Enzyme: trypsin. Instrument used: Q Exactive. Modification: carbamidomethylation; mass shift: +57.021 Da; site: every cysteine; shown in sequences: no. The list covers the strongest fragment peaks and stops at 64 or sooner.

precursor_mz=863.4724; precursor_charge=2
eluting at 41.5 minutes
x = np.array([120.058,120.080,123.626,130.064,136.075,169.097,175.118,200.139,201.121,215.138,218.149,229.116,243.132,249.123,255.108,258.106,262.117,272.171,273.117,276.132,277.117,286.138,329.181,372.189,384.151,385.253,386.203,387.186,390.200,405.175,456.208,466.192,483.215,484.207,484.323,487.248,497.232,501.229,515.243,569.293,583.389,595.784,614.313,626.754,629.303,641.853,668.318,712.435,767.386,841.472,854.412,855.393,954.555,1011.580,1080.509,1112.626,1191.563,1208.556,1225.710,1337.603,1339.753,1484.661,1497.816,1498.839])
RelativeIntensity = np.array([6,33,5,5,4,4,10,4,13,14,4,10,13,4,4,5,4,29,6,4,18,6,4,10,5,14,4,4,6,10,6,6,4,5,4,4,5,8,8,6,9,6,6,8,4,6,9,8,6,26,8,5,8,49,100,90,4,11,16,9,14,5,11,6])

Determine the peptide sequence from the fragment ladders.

Precursor at m/z 863.4724 and 2+, hence neutral mass 1724.930 Da.

y ladder from the C-terminus, baseline water + proton = 19.018:
y1 175.118: +156.100 = R
y2 272.171: +97.053 = P
y3 385.253: +113.082 = L/I
y4 484.323: +99.070 = V
y5 583.389: +99.066 = V
y6 712.435: +129.046 = E
y7 841.472: +129.037 = E
y8 954.555: +113.083 = L/I
y9 1011.580: +57.025 = G
y10 1112.626: +101.046 = T
y11 1225.710: +113.084 = L/I
y12 1339.753: +114.043 = N
y14 1497.816: +158.063 = a gap that may be A + S, or G + T (this step gives no order)
End of the y ladder to MH+: 228.12 = a gap that may be D + L/I, or E + V (this step gives no order)

b series, N-terminal end first, starting from the mass of a proton (1.007):
b2 229.116: +228.109 = a gap that may be D + L/I, or E + V, or M + P (this step gives no order)
b3 286.138: +57.022 = G
b4 387.186: +101.048 = T
b5 501.229: +114.043 = N
b6 614.313: +113.084 = L/I

That gives (228.109 Da)GTNLTGLEEVVLPR; these steps do not settle the rest. Each L may be isoleucine.

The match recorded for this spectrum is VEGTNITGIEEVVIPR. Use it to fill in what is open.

VE weighs 228.111, for the gap of 228.109.
The peptide's calculated mass is 1724.931 Da.

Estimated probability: 99%
Assigned peaks:
175.12	y1
272.17	y2
385.25	y3
484.32	y4
583.39	y5
712.44	y6
841.47	y7
954.56	y8
1011.58	y9
1112.63	y10
1225.71	y11
1339.75	y12
1497.82	y14
229.12	b2
286.14	b3
387.19	b4
501.23	b5
614.31	b6
483.22	b5-H2O
484.21	b5-NH3
201.12	a2
215.14	IT internal
243.13	IE internal
255.11	GTN-H2O internal
273.12	GTN internal
329.18	TNI internal
386.20	GTNI internal